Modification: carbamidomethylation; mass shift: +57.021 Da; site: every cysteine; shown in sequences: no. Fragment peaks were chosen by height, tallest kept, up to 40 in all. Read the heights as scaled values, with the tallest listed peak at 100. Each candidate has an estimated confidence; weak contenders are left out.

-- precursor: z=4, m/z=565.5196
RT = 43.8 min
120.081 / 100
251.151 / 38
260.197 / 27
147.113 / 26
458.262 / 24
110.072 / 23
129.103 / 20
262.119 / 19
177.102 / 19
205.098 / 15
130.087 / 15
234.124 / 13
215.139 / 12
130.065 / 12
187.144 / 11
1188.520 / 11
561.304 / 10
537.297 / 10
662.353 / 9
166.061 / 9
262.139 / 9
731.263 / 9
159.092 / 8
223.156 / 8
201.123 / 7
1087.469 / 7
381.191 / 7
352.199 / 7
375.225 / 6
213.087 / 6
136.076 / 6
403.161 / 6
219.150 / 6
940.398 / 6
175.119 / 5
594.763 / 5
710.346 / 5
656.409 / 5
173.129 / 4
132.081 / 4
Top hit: LHTLVTEHCFPDM[+15.9949]TWDIK (probable)
Elemental formula: C101H151N25O30S2
Theoretical neutral mass: 2258.0500 Da
Precursor error: -0.3 ppm
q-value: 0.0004
Measured neutral mass: 2258.049 Da
Order not shown by the fragments: L1-H2, L4-M13
Labelled peaks:
110.072 → imm(H)
120.081 → imm(F)
129.103 → y1-H2O
130.087 → y1-NH3
147.113 → y1
159.092 → imm(W)
173.129 → int VT-CO
187.144 → int TL-CO
201.123 → int VT
213.087 → int PD
215.139 → int TL
223.156 → a2
251.151 → b2
260.197 → y2
352.199 → b3
375.225 → y3
403.161 → int TWD
561.304 → y4
662.353 → y5

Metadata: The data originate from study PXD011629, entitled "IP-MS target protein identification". Monoclonal antibodies were used to immunoprecipitate their target proteins from cell culture extracts, maize or zebrafish tissue lysates. The specific bands, identified by comparison with a negative antibody control on SDS-PAGE and Western blot, were excised and analysed by LC-MS/MS to identify the antigen. Antibody cross-linked to CNBr-activated Sepharose 4B, pull-down from membrane or nuclear extracts; target band excised from Coomassie-stained SDS-PAGE, in-gel digested; LC-MS/MS on Q Exactive or LTQ Orbitrap Velos. Enzyme used for proteolysis: trypsin. Fragment ions were generated by HCD.